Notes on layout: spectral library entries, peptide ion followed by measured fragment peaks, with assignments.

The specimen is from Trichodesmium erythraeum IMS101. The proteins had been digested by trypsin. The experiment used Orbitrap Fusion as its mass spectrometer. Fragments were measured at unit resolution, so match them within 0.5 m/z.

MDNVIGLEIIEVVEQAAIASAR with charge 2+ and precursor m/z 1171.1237
1. 171.10 <21>
2. 247.16 <16>
3. 274.11 <15>
4. 300.03 <28>
5. 332.12 <22>
6. 336.21 <15>
7. 339.11 <17>
8. 361.11 <100> (b3)
9. 397.18 <12>
10. 404.08 <19> (y4)
11. 413.14 <19>
12. 415.05 <18>
13. 423.11 <11>
14. 425.14 <11>
15. 428.10 <15>
16. 430.21 <12>
17. 432.12 <23> (a4)
18. 433.01 <11>
19. 434.16 <19>
20. 435.07 <11>
21. 446.91 <23>
22. 448.18 <13>
23. 460.04 <12> (b4)
24. 461.16 <20>
25. 471.09 <14>
26. 497.89 <12>
27. 517.17 <14> (y5)
28. 518.26 <17>
29. 523.14 <22>
30. 525.85 <11>
31. 528.15 <31>
32. 539.55 <12>
33. 571.06 <15>
34. 574.22 <18>
35. 588.21 <23> (y6)
36. 596.15 <22>
37. 598.20 <21>
38. 598.76 <12>
39. 600.85 <13>
40. 606.63 <14>
41. 608.12 <23>
42. 614.07 <15>
43. 623.23 <13>
44. 641.28 <14> (y7-H2O)
45. 662.17 <11>
46. 670.17 <19>
47. 698.34 <23>
48. 711.73 <11>
49. 713.22 <25>
50. 726.78 <14>
51. 727.29 <17>
52. 742.90 <13>
53. 756.33 <15>
54. 787.34 <34> (y8)
55. 802.83 <12>
56. 810.98 <16>
57. 817.32 <13>
58. 855.27 <35> (b8-NH3)
59. 873.21 <18>
60. 908.13 <18>
61. 916.37 <42> (y9)
62. 917.31 <18> (y9 isotope)
63. 947.16 <17>
64. 966.59 <22>
65. 990.69 <14>
66. 1009.90 <13>
67. 1015.38 <32> (y10)
68. 1016.48 <14> (y10 isotope)
69. 1061.89 <11>
70. 1063.75 <11>
71. 1081.51 <16> (b10-NH3)
72. 1104.58 <20>
73. 1114.28 <30>
74. 1115.33 <23>
75. 1116.47 <27>
76. 1129.20 <13>
77. 1157.88 <15>
78. 1196.56 <20>
79. 1223.07 <15>
80. 1243.58 <39> (y12)
81. 1243.89 <18>
82. 1244.45 <38>
83. 1245.56 <15>
84. 1292.72 <12>
85. 1295.63 <22>
86. 1304.52 <19>
87. 1338.57 <16>
88. 1356.50 <60> (y13)
89. 1357.43 <34> (y13 isotope)
90. 1358.65 <12>
91. 1469.62 <23> (y14)
92. 1470.78 <30>
93. 1471.74 <31>
94. 1598.09 <11>
95. 1599.62 <49>
96. 1600.68 <19>
97. 1613.44 <13>
98. 1769.93 <28>
99. 1770.68 <21>
100. 1771.69 <26>
Est. probability: 99%